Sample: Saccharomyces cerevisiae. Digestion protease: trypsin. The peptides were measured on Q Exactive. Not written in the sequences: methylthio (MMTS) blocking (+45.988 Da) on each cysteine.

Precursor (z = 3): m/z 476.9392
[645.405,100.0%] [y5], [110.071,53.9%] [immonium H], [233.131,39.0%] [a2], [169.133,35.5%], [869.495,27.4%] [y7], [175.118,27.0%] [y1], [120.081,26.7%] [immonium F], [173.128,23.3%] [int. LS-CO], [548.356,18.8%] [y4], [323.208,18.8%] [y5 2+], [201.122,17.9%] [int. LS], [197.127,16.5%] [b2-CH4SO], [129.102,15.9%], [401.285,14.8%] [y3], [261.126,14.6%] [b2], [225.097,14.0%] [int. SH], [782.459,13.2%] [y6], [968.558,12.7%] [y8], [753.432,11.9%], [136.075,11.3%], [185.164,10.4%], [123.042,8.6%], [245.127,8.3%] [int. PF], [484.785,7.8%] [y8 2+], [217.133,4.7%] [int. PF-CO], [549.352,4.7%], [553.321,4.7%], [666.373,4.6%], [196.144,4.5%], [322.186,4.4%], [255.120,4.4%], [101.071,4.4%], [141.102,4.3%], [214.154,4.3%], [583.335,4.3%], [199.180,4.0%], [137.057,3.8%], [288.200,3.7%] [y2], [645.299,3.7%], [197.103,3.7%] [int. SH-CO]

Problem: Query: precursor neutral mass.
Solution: Applying (m/z − 1.00728) × 3 yields 1427.796 Da.

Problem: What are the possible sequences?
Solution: M[Oxidation]LSIVSHPFIIR
Match probability: 0.99

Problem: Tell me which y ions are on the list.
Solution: y1, y2, y3, y4, y5, y6, y7 and y8.

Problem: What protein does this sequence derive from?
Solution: cAMP-dependent protein kinase type 3 (TPK3, P05986), residues 139 to 150.

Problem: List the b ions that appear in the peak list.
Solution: b2.